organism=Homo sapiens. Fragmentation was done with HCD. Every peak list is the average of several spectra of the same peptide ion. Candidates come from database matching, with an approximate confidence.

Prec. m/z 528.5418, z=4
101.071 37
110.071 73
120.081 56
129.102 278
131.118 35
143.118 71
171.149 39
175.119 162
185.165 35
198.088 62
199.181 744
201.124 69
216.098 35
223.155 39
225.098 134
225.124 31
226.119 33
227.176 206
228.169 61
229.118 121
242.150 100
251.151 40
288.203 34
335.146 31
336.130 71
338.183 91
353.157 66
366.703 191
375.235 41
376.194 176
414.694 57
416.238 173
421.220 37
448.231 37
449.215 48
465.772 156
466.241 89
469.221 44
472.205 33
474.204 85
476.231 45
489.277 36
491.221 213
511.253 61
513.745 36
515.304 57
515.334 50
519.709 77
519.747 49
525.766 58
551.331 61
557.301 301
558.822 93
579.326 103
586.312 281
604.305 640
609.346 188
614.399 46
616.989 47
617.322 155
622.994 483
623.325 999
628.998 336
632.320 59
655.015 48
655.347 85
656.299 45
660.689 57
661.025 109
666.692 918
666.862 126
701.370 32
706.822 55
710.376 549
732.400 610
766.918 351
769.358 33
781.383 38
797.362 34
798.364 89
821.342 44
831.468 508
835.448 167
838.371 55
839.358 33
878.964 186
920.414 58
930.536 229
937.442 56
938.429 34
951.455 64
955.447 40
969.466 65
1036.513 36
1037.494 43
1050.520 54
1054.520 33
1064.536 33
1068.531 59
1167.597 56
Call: ILQSHISDTSVVVKLDNSR (confidence 99%)
Chemical formula: C90H155N27O31
Theoretical neutral mass: 2110.1382 Da
Explained intensity: 66%
Bonds covered: 17 of 18
Residues whose order the peaks leave open: N17-S18
Matched peaks: 175.119 = y1+, 376.194 = y3+, 491.221 = y4+, 604.305 = y5+, 732.400 = y6+, 366.703 = y6++, 831.468 = y7+, 416.238 = y7++, 930.536 = y8+, 465.772 = y8++, 515.304 = y9++, 558.822 = y10++, 609.346 = y11++, 666.862 = y12++, 710.376 = y13++, 766.918 = y14++, 835.448 = y15++, 557.301 = y15+++, 878.964 = y16++, 586.312 = y16+++, 628.998 = y17+++, 666.692 = y18+++, 227.176 = b2+, 579.326 = b5+, 701.370 = y13-H2O++, 1064.536 = b10-H2O+, 199.181 = a2+, 551.331 = a5+, 198.088 = QS-H2O internal, 201.124 = IS internal, 216.098 = QS internal, 223.155 = HI-CO internal, 225.098 = SH internal, 228.169 = VK internal, 229.118 = LD internal, 242.150 = LQ internal, 251.151 = HI internal, 335.146 = QSH-H2O internal, 338.183 = SHI internal, 353.157 = QSH internal, 466.241 = LQSH internal, 101.071 = imm Q, 110.071 = imm H